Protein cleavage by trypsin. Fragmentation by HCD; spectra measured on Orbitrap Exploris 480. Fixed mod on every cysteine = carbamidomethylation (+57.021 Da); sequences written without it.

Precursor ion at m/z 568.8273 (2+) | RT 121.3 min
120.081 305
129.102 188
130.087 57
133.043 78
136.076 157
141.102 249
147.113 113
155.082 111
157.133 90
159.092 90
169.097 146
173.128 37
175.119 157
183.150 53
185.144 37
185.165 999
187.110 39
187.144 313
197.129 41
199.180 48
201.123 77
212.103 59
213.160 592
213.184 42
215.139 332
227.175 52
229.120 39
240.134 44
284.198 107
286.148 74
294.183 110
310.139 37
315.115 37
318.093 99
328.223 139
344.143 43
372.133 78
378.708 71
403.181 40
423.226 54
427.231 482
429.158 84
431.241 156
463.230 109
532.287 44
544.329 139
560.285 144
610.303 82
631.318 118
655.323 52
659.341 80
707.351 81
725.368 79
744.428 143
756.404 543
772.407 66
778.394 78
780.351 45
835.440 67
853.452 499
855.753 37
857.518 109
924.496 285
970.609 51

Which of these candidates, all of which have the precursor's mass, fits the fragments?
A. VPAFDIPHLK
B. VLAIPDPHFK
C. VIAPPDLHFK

The answer is C, VIAPPDLHFK.

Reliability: 99%
Fragment annotation: 120.08 [F immonium], 129.10 [y1-18], 130.09 [y1-17], 141.10 [AP-28 internal], 147.11 [y1], 169.10 [AP internal], 185.17 [a2], 201.12 [DL-28 internal], 213.16 [b2], 229.12 [DL internal], 284.20 [b3], 294.18 [y2], 310.14 [PPD internal], 378.71 [y6^2], 423.23 [PPDL internal], 427.23 [y7^2], 431.24 [y3], 463.23 [PDLH internal], 544.33 [y4], 560.29 [PPDLH internal], 610.30 [PDLHF internal], 707.35 [PPDLHF internal], 756.40 [y6], 835.44 [y7-18], 853.45 [y7], 924.50 [y8]